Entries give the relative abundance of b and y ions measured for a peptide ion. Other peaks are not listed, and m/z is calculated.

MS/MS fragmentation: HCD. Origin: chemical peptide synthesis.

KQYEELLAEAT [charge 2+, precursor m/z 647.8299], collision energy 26
120.066: 39 y1, 191.103: 65 y2, 257.161: 4 b2, 320.145: 14 y3, 391.182: 10 y4, 396.200: 11 b6 2+, 420.224: 5 b3, 452.742: 46 b7 2+, 488.261: 64 b8 2+, 504.266: 4 y5,
549.267: 9 b4, 552.782: 39 b9 2+, 588.301: 8 b10 2+, 617.350: 2 y6, 678.309: 14 b5, 746.393: 1 y7, 791.393: 58 b6, 904.477: 100 b7, 975.515: 82 b8, 1104.557: 81 b9,
1175.594: 14 b10

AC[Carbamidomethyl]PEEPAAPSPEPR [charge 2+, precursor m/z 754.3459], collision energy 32
232.075: 19 b2, 272.172: 14 y2, 458.170: 3 b4, 461.243: 7 y9 2+, 498.267: 4 y4, 525.764: 2 y10 2+, 585.299: 2 y5, 587.213: 5 b5, 638.812: 27 y12 2+, 682.352: 48 y6,
718.827: 2 y13 2+, 753.389: 11 y7, 824.426: 6 y8, 826.340: 3 b8, 921.479: 100 y9, 1050.521: 19 y10, 1179.564: 6 y11, 1276.617: 50 y12

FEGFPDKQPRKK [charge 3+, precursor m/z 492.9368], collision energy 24
277.118: 22 b2, 334.140: 4 b3, 392.761: 8 y6 2+, 498.801: 28 y8 2+, 528.362: 3 y4, 572.335: 5 y9 2+, 600.846: 100 y10 2+, 665.367: 23 y11 2+

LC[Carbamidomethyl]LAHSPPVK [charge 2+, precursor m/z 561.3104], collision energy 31
147.113: 41 y1, 246.181: 5 y2, 274.122: 81 b2, 332.692: 8 y6 2+, 341.671: 2 b6 2+, 343.234: 16 y3, 368.211: 6 y7 2+, 387.206: 25 b3, 390.197: 14 b7 2+, 424.753: 18 y8 2+,
438.723: 9 b8 2+, 440.287: 100 y4, 458.243: 8 b4, 504.768: 74 y9 2+, 527.319: 46 y5, 595.302: 15 b5, 664.378: 40 y6, 682.334: 41 b6, 735.415: 60 y7, 779.387: 6 b7,
848.499: 76 y8, 876.440: 5 b8, 975.508: 19 b9, 1008.530: 15 y9

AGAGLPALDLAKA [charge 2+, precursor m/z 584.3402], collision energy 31
129.066: 4 b2, 200.103: 4 b3, 218.150: 3 y2, 257.124: 22 b4, 289.187: 3 y3, 370.208: 20 b5, 399.740: 16 y8 2+, 402.271: 4 y4, 517.298: 4 y5, 630.382: 4 y6,
701.419: 3 y7, 798.472: 100 y8, 911.556: 3 y9, 968.578: 7 y10, 1039.615: 1 y11

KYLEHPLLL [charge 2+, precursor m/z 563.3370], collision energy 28
132.102: 6 y1, 245.186: 38 y2, 292.166: 5 b2, 336.179: 5 b5 2+, 358.270: 1 y3, 384.706: 18 b6 2+, 405.250: 3 b3, 441.248: 100 b7 2+, 455.323: 34 y4, 497.790: 79 b8 2+,
534.292: 5 b4, 592.382: 7 y5, 671.351: 77 b5, 721.424: 4 y6, 768.404: 4 b6, 834.508: 18 y7, 881.488: 40 b7, 994.572: 8 b8, 997.572: 27 y8

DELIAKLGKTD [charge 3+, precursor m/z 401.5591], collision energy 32
134.045: 11 y1, 235.092: 27 y2, 245.077: 96 b2, 267.150: 4 y5 2+, 331.198: 38 y6 2+, 358.161: 18 b3, 363.187: 18 y3, 366.716: 73 y7 2+, 420.209: 62 y4, 423.258: 58 y8 2+,
479.800: 20 y9 2+, 533.293: 73 y5, 535.316: 5 b10 2+, 661.388: 45 y6, 732.425: 100 y7, 845.509: 13 y8

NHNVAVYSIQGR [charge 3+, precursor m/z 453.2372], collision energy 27
175.119: 9 y1, 232.140: 12 y2, 233.114: 2 b4 2+, 237.145: 5 y4 2+, 252.109: 15 b2, 268.632: 8 b5 2+, 280.661: 3 y5 2+, 360.199: 49 y3, 362.193: 9 y6 2+, 366.152: 11 b3,
443.214: 2 b8 2+, 465.220: 38 b4, 473.283: 36 y4, 536.258: 78 b5, 560.315: 100 y5, 635.326: 72 b6, 723.378: 65 y6, 798.389: 7 b7, 822.447: 12 y7, 885.421: 3 b8

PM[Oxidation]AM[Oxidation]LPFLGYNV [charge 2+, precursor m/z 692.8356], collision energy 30
118.086: 9 y1, 232.129: 89 y2, 245.095: 11 b2, 316.133: 11 b3, 395.193: 5 y3, 463.168: 35 b4, 565.298: 9 y5, 576.252: 100 b5, 673.305: 7 b6, 809.419: 17 y7,
820.373: 90 b7, 933.457: 42 b8, 990.479: 61 b9, 1153.542: 18 b10

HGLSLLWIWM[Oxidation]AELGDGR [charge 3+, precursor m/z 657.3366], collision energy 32
175.119: 10 y1, 195.088: 6 b2, 232.140: 71 y2, 308.172: 4 b3, 347.167: 6 y3, 395.204: 3 b4, 404.189: 50 y4, 460.771: 10 b8 2+, 508.288: 21 b5, 517.273: 46 y5,
525.737: 22 y9 2+, 553.811: 10 b9 2+, 621.372: 83 b6, 627.329: 6 b10 2+, 646.315: 43 y6, 662.847: 3 b11 2+, 717.353: 100 y7, 807.451: 96 b7, 864.388: 51 y8, 920.535: 72 b8,
1050.467: 42 y9, 1106.615: 11 b9

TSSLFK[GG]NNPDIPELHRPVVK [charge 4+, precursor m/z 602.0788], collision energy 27
147.113: 5 y1, 173.128: 8 y3 2+, 189.087: 22 b2, 276.119: 3 b3, 389.203: 2 b4, 396.580: 2 y10 3+, 424.777: 2 y7 2+, 442.302: 2 y4, 467.273: 38 y12 3+, 503.751: 2 b8 2+,
536.271: 2 b5, 537.825: 43 y9 2+, 594.367: 32 y10 2+, 624.015: 8 y15 3+, 651.880: 9 y11 2+, 673.037: 27 y16 3+, 700.406: 100 y12 2+, 710.732: 8 y17 3+, 739.743: 39 y18 3+, 757.428: 13 y13 2+,
768.753: 6 y19 3+, 778.409: 5 b6, 814.449: 16 y14 2+, 935.518: 8 y15 2+, 1006.495: 5 b8, 1009.053: 4 y16 2+, 1074.642: 11 y9